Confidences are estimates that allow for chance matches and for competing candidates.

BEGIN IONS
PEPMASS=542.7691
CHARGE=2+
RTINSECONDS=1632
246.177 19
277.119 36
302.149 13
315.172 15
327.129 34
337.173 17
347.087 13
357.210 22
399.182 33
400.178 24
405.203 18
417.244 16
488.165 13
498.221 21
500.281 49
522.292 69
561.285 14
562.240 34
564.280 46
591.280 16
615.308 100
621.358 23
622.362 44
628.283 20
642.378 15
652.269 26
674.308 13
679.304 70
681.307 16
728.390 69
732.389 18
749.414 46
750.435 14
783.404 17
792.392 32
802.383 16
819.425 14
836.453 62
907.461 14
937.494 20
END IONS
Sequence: M(ox)TSQVFEVK
Match confidence: confident
Also possible: none close
Modifications: oxidation on M1
Formula: C47H77N11O16S
Matched intensity: 27%
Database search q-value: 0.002
Observed mass: 1083.524 Da
Order not shown by the fragments: F6-E7, V8-K9
Fragment ions: y2 at 246.177, y3-H2O at 357.210, b4-CH4SO at 400.178, y4 at 522.292, y5 at 621.358, y6-NH3 at 732.389, y6 at 749.414, y7-NH3 at 819.425, y7 at 836.453, y8 at 937.494

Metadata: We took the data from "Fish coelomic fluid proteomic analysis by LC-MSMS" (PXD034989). Enzyme: trypsin. The measurements were made on timsTOF Pro.